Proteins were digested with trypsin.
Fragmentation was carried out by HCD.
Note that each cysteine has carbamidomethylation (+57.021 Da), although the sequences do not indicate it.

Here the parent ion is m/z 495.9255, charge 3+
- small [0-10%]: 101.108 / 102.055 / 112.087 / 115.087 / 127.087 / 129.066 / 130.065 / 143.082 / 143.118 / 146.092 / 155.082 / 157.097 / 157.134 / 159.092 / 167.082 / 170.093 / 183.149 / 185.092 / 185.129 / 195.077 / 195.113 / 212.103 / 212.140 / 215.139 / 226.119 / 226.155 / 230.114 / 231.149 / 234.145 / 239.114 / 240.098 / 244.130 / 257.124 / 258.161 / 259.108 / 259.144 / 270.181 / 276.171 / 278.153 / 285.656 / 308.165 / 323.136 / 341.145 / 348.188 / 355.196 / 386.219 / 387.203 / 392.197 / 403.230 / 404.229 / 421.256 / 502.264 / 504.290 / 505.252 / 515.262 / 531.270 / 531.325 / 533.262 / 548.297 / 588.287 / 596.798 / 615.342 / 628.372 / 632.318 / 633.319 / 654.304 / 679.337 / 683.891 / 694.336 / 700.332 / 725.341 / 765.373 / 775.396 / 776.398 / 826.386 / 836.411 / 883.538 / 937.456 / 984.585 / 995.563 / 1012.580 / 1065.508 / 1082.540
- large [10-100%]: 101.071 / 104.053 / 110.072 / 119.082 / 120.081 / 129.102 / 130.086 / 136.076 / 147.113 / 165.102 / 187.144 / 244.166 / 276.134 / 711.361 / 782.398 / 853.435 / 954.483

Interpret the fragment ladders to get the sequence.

The neutral mass calculated from the precursor m/z 495.9255 and charge 3+ is 1484.755 Da.

The y series goes from the C-terminus, and its starting value is water plus a proton (19.018):
y1 147.113: +128.095 = K
y2 278.153: +131.040 = M
y3 392.197: +114.044 = N
y4 548.297: +156.100 = R
y5 711.361: +163.064 = Y
y6 782.398: +71.037 = A
y7 853.435: +71.037 = A
y8 954.483: +101.048 = T
y9 1082.540: +128.057 = Q
Between the last y ion and the whole peptide (MH+): 403.22 = a gap that this step does not resolve

b ladder (N-terminus first), start = proton (1.007):
b2 276.171: +275.164 = possibly F + K
b3 404.229: +128.058 = Q

Together the steps give [gap 275.164]QQTAAYRNMK, with each open stretch written as its mass.

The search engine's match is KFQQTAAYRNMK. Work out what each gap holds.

275.164 = KF (calculated 275.163)
The whole peptide comes to 1484.756 Da, against 1484.755 measured.

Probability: 99%
Assignments:
101.071  immonium Q
101.108  a1+
104.053  immonium M
112.087  immonium R-NH3
120.081  immonium F
129.102  y1-H2O+
130.086  y1-NH3+
136.076  immonium Y
147.113  y1+
226.119  internal-TAA-H2O
244.130  internal-TAA
258.161  b2-H2O+
259.144  b2-NH3+
276.171  b2+
278.153  y2+
308.165  b5-H2O++
386.219  b3-H2O+
387.203  b3-NH3+
392.197  y3+
404.229  b3+
505.252  internal-AYRN
515.262  b4-NH3+
531.270  y4-NH3+
533.262  y9-NH3++
548.297  y4+
596.798  y10-H2O++
679.337  y11++
694.336  y5-NH3+
711.361  y5+
765.373  y6-NH3+
782.398  y6+
836.411  y7-NH3+
853.435  y7+
937.456  y8-NH3+
954.483  y8+
1065.508  y9-NH3+
1082.540  y9+